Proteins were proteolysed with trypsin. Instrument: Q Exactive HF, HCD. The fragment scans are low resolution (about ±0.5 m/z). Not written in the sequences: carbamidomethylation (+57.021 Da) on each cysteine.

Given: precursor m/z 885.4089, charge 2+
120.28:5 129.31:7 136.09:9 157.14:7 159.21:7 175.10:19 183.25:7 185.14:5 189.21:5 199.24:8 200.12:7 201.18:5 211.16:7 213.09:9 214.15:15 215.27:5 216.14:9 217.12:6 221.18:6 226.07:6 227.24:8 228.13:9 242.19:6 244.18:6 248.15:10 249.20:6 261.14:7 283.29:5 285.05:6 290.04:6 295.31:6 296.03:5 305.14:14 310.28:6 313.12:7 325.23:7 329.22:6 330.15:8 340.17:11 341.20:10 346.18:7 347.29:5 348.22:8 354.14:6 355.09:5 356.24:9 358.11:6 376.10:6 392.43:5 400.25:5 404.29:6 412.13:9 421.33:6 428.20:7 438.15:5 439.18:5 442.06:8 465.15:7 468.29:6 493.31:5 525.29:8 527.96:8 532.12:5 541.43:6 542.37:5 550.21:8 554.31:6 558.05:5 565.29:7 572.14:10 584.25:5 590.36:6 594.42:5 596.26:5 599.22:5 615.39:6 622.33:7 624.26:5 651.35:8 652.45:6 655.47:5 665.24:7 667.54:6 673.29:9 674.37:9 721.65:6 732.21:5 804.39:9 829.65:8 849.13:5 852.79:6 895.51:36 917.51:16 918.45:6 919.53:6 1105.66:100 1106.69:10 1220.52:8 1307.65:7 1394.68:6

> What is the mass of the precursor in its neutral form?
Subtract 1.00728 from the m/z and multiply the result by 2: 1768.803 Da.

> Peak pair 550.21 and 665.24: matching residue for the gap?
That is a gap of 115.03, so it matches aspartate (D) (residue mass 115.03).

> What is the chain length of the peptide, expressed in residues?
16 amino acid residues.

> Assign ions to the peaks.
y1 +R at 175.10, y3 +FV at 421.33, y5 +TE at 651.35, y7 +PF at 895.51, y9 +PL at 1105.66, y11 +SD at 1307.65, y12 +S at 1394.68, b2 +SC at 248.15, b3 +G at 305.14, b4 +A at 376.10, b6 +SS at 550.21, b7 +D at 665.24, b12 at 1220.52, y1-H2O at 157.14, y3-NH3 at 404.29, b4-H2O at 358.11, b6-H2O at 532.12, a4 at 348.22, y9 iso1 at 1106.69

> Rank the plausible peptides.
* SCGASSDPLPFTEFVR (prob. 99%)

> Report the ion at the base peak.
The ion at m/z 1105.66 is y9, corresponding to the last 9 residues (PLPFTEFVR), charge 1+.